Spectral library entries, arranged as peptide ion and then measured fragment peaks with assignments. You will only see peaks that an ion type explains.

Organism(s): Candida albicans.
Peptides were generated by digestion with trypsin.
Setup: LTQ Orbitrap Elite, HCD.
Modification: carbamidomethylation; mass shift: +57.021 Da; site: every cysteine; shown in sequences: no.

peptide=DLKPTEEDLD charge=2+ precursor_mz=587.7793
102.056;0.18 = E immonium,
134.046;0.30 = y1,
201.125;1.00 = a2,
229.119;0.26 = b2,
247.130;0.20 = y2,
684.360;0.15 = b6,
813.404;0.16 = b7,
928.431;0.74 = b8
Confidence: confident